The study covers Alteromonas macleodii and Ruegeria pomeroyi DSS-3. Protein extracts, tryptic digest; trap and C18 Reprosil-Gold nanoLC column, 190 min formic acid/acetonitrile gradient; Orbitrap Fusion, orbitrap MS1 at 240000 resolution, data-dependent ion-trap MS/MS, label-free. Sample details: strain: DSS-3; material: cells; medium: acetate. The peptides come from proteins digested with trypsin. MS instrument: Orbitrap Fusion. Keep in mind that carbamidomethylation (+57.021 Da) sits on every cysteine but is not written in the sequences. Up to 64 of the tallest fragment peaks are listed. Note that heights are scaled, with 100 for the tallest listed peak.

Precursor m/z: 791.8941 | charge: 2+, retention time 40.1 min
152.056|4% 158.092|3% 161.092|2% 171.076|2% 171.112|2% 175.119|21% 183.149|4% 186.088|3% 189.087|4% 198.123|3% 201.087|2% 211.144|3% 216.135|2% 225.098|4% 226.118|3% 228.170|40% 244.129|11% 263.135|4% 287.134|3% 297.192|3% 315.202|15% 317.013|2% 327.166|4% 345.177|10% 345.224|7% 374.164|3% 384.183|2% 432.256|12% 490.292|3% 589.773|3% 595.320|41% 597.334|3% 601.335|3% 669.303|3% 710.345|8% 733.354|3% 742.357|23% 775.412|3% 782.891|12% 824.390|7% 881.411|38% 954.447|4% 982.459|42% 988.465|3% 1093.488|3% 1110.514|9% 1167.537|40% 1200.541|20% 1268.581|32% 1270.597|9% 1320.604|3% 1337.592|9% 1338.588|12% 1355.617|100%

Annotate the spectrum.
{"y1 +R": 175.119, "y3 +GI": 345.224, "y4 +S": 432.256, "y5 +Y": 595.320, "y6 +D": 710.345, "y7 +N": 824.390, "y8 +G": 881.411, "y9 +T": 982.459, "y10 +Q": 1110.514, "y11 +G": 1167.537, "y12 +T": 1268.581, "y13 +S": 1355.617, "y14++ +K": 742.357, "b2 +VK": 228.170, "b3 +S": 315.202, "b6 +TGQ": 601.335, "b10": 988.465, "y1-NH3": 158.092, "y10-NH3": 1093.488, "y13-NH3": 1338.588, "y13-H2O++": 669.303, "y14-H2O++": 733.354, "b2-NH3": 211.144, "b3-H2O": 297.192, "precursor-H2O++": 782.891, "int. ST-CO": 161.092, "int. ST-H2O": 171.076, "int. GI": 171.112, "int. GQ": 186.088, "int. ST": 189.087, "int. KS-H2O": 198.123, "int. KS": 216.135, "int. TGQ": 287.134, "int. STGQ": 374.164}

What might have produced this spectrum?
VKSTGQTGNDYSGIR
Match confidence: 99%